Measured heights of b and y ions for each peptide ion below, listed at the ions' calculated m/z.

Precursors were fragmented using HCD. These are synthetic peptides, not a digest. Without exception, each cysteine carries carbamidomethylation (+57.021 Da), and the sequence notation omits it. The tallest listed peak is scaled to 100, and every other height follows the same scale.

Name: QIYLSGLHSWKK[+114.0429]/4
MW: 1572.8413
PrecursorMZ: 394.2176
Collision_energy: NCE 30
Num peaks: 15
242.15 18 b2
261.16 22 y1
304.84 5 y6³⁺
389.25 11 y2
400.21 26 y5²⁺
405.21 12 b3
456.75 27 b8²⁺
485.27 19 y7²⁺
500.27 100 b9²⁺
518.30 6 b4
528.78 55 y8²⁺
575.33 9 y3
585.32 17 y9²⁺
662.36 29 y4
799.42 9 y5

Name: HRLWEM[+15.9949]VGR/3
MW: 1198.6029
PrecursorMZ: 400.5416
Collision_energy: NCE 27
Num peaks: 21
147.59 17 b2²⁺
166.11 3 y3²⁺
175.12 18 y1
204.13 7 b3²⁺
232.14 55 y2
239.63 6 y4²⁺
294.17 23 b2
297.17 41 b4²⁺
331.21 68 y3
361.69 100 b5²⁺
407.25 19 b3
435.21 37 b6²⁺
478.24 33 y4
484.74 4 b7²⁺
531.78 31 y8²⁺
593.33 27 b4
607.29 20 y5
722.37 25 b5
793.37 4 y6
869.41 4 b6
906.45 3 y7

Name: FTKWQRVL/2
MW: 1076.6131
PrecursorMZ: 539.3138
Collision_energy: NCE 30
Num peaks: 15
231.17 5 y2
249.12 14 b2
346.18 2 b5²⁺
351.21 3 y5²⁺
377.22 6 b3
387.27 9 y3
415.26 68 y6²⁺
424.23 12 b6²⁺
465.78 38 y7²⁺
473.77 14 b7²⁺
515.33 34 y4
563.30 8 b4
701.41 100 y5
829.50 37 y6
930.55 7 y7

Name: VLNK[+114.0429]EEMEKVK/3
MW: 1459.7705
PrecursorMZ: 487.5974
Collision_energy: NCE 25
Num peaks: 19
147.11 8 y1
213.16 13 b2
246.18 2 y2
317.68 3 y5²⁺
349.70 1 b5²⁺
374.28 2 y3
382.20 1 y6²⁺
446.73 1 y7²⁺
567.79 11 y8²⁺
608.31 1 b9²⁺
624.82 100 y9²⁺
634.36 8 y5
657.84 2 b10²⁺
681.36 58 y10²⁺
698.38 1 b5
763.40 5 y6
827.43 3 b6
892.44 5 y7
1215.60 1 b9

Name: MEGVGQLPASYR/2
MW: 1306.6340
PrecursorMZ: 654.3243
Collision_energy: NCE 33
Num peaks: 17
175.12 7 y1
261.09 40 b2
318.11 52 b3
338.18 3 y2
417.18 5 b4
425.21 4 y3
474.20 1 b5
496.25 4 y4
593.30 100 y5
602.26 2 b6
706.39 31 y6
715.34 2 b7
834.45 15 y7
891.47 99 y8
990.54 8 y9
1047.56 41 y10
1176.60 6 y11

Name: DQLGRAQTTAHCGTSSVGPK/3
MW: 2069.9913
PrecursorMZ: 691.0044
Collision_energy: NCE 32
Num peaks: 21
147.11 8 y1
244.09 26 b2
244.17 26 y2
301.19 44 y3
400.26 10 y4
515.24 63 y10²⁺
550.76 8 y11²⁺
574.32 8 y6
590.30 34 b11²⁺
601.29 10 y12²⁺
670.31 23 b12²⁺
675.37 10 y7
732.39 73 y8
751.36 10 y15²⁺
769.40 16 b7
836.38 13 b16²⁺
857.92 16 y17²⁺
892.42 100 y9
914.46 37 y18²⁺
1029.48 31 y10
1042.53 69 b10